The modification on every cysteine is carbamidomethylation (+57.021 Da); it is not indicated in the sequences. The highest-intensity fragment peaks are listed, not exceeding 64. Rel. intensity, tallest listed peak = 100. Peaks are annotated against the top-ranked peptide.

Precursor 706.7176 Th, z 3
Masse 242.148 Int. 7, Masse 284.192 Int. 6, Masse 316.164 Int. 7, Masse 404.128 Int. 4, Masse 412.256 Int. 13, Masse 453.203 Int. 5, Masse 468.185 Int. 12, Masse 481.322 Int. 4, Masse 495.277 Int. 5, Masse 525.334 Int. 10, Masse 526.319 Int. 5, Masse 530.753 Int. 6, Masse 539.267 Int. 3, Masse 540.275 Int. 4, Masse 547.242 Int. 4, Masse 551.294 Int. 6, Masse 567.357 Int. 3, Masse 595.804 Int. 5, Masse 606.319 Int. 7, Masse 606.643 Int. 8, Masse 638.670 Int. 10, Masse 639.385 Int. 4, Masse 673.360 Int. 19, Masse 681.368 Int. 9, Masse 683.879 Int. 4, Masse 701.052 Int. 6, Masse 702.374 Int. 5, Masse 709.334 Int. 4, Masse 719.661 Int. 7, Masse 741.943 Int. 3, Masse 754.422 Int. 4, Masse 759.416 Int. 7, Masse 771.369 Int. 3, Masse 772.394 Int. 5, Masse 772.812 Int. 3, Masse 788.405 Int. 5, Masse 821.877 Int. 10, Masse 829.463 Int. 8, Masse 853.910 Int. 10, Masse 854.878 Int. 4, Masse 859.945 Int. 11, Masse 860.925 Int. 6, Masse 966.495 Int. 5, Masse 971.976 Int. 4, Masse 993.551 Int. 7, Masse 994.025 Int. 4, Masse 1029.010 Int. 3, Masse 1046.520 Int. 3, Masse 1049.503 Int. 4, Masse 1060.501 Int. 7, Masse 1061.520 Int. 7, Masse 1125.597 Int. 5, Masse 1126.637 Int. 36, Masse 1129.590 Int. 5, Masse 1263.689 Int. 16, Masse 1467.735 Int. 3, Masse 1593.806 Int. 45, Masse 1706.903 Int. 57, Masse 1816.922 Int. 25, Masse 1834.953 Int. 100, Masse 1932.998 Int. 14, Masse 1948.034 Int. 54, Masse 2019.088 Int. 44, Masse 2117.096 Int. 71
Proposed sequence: no peptide assigned
Neutral mass: 2117.131 Da

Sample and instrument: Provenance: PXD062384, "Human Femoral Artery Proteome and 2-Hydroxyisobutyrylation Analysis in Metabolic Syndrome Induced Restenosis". Origin (species): Homo sapiens. enzyme=trypsin. Note that the instrument was timsTOF Pro. Charge deconvolution was applied to those fragments whose charge was readable.